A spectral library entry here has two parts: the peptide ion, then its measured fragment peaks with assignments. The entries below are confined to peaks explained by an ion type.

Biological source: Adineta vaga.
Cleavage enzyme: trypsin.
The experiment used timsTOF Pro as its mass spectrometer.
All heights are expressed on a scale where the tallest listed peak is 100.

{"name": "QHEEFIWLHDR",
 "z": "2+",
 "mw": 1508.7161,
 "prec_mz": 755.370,
 "peaks": [[248.116, 7, "b2-H2O+"], [249.100, 6, "b2-NH3+"], [266.124, 5, "b2+"], [378.143, 7, "b3-NH3+"], [395.169, 6, "b3+"], [427.205, 18, "y3+"], [507.186, 19, "b4-NH3+"], [524.210, 5, "b4+"], [540.290, 24, "y4+"], [671.279, 9, "b5+"], [691.336, 17, "y10++"], [726.368, 63, "y5+"], [767.336, 16, "b6-NH3+"], [784.362, 11, "b6+"], [839.452, 28, "y6+"], [986.519, 27, "y7+"], [1115.565, 20, "y8+"], [1226.599, 5, "y9-H2O+"], [1244.608, 31, "y9+"], [1509.727, 100, "precursor+"]]}
Match probability: 99%